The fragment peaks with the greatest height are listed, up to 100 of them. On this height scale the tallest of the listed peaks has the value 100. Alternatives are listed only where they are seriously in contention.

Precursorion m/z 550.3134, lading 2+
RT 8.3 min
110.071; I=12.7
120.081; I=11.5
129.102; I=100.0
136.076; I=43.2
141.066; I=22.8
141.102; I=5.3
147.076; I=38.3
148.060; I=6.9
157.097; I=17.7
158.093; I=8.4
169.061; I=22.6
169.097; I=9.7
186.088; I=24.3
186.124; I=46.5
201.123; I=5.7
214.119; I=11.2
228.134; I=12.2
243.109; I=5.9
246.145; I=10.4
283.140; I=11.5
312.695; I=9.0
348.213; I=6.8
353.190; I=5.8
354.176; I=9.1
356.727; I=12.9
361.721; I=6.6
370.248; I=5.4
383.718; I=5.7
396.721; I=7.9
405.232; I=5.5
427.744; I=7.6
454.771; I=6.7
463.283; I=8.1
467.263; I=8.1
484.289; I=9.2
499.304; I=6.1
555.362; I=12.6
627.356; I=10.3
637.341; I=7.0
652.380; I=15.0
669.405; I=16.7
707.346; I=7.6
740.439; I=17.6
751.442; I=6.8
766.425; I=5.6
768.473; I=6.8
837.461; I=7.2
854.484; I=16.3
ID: ANGKKGALNVGA
Confidence: 0.99
Formula: C46H82N16O15 | Precursor mass error: -2.1 ppm | Matched intensity: 32% | Bonds covered: 7 of 11 | Observed mass: 1098.612 Da
Peak labels:
y2: 147.076
a2: 158.093
b2-NH3: 169.061
b2: 186.088
y3-H2O: 228.134
b3: 243.109
y3: 246.145
b4-H2O: 353.190
b4-NH3: 354.176
b8-H2O^2: 361.721
int. KGAL: 370.248
b9^2: 427.744
b5: 499.304
b7: 627.356
b8: 740.439
b9-NH3: 837.461
b9: 854.484

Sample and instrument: The sample is from Medicago x varia. The workflow contained no protease digestion step.